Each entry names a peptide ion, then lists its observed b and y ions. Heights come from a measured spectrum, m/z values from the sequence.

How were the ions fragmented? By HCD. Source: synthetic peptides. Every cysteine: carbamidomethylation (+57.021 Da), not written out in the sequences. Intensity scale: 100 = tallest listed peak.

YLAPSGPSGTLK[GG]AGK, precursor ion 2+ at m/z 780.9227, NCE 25
204.134 2 y2
275.171 4 y3
277.155 16 b2
348.192 9 b3
515.288 3 y10^2
517.309 2 y4
558.804 2 y11^2
589.298 3 b6
607.330 100 y12^2
642.849 50 y13^2
699.391 1 y14^2
788.462 2 y7
972.547 8 y9
1029.569 6 y10
1116.601 6 y11
1213.654 24 y12
1284.691 6 y13
1286.674 1 b12
1357.711 1 b13

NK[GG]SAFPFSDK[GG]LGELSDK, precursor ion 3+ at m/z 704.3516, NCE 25
147.113 9 y1
262.140 5 y2
331.666 8 b5^2
349.172 15 y3
357.188 42 b2
380.193 8 b6^2
381.206 3 y7^2
444.220 11 b3
453.727 2 b7^2
462.256 15 y4
497.243 2 b8^2
502.275 17 y8^2
515.257 9 b4
559.788 14 y9^2
591.298 6 y5
603.304 20 y10^2
648.320 64 y6
662.326 81 b5
675.826 13 b10^2
676.838 3 y11^2
725.365 100 y12^2
732.367 11 b11^2
759.378 4 b6
760.878 2 b12^2
761.404 48 y7
798.899 28 y13^2
825.400 5 b13^2
834.417 16 y14^2
877.933 61 y15^2
881.942 3 b14^2
906.447 12 b7
993.479 6 b8
999.002 6 y16^2
1003.542 6 y8
1108.506 4 b9
1118.569 10 y9
1205.601 19 y10
1352.669 3 y11
1449.722 6 y12

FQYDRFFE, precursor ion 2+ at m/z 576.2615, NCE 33
148.060 6 y1
276.134 17 b2
295.129 3 y2
429.201 1 b6^2
598.298 12 y4
710.326 6 b5
713.325 16 y5
857.394 5 b6
876.389 100 y6
1004.462 14 b7